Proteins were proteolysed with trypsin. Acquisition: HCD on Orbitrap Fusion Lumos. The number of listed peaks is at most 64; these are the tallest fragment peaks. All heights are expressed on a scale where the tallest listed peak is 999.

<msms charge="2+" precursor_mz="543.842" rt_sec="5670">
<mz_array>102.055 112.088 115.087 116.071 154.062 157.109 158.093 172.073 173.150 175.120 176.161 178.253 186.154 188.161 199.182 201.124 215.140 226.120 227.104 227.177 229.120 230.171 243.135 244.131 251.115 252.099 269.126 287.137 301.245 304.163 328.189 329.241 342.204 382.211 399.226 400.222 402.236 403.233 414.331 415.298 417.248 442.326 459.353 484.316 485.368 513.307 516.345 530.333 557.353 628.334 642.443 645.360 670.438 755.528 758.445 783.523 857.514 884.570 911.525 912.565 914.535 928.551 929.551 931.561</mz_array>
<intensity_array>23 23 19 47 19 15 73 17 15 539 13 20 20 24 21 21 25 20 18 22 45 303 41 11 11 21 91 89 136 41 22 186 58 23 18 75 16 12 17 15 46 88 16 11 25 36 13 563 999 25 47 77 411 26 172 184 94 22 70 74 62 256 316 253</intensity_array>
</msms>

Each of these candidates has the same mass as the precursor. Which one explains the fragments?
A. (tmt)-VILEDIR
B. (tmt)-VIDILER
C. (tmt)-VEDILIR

B, that is, (tmt)-VIDILER.

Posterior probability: 99%
What each peak is:
b3: 557.353
y4: 530.333
y1: 175.120
b4: 670.438
cleaved tag: 230.171
b1: 329.241
b5: 783.523
y6: 758.445
a1: 301.245
y2-NH3: 287.137
b2: 442.326
y5: 645.360
y3-NH3: 400.222
b6: 912.565
y1-NH3: 158.093
int. IDI: 342.204
a4: 642.443
y3: 417.248
int. ID: 229.120
y2: 304.163
int. LE: 243.135
y4-NH3: 513.307
a5: 755.528
int. LE-CO: 215.140
y5-NH3: 628.334
imm(R-NH3): 112.088
imm(E): 102.055
a6: 884.570
int. IL: 227.177
int. ID-CO: 201.124
int. IL-CO: 199.182
a2: 414.331
y1-H2O: 157.109